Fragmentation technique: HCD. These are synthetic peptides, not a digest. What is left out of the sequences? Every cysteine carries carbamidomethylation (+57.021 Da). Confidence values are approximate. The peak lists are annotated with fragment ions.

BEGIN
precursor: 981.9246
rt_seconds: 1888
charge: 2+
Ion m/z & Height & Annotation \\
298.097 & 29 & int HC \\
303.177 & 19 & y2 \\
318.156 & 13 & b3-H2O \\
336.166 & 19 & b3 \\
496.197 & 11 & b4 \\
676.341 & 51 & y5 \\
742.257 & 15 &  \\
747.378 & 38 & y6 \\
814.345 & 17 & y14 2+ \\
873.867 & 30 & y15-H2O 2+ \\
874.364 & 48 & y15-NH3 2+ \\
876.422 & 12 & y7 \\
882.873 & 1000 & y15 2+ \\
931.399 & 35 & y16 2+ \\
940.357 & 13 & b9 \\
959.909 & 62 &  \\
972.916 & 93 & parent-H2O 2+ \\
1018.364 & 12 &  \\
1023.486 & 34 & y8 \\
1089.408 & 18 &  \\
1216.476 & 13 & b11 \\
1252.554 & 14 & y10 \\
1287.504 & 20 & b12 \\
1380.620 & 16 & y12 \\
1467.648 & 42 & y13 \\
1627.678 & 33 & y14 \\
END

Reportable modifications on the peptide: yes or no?
No reportable modification.

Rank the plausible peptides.
#1 TPHCSGANDFEAPFEQR: firm, 99%

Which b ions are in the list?
b3, b4, b9, b11 and b12.

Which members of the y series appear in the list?
y2, y5, y6, y7, y8, y10, y12, y13, y14, y15 and y16.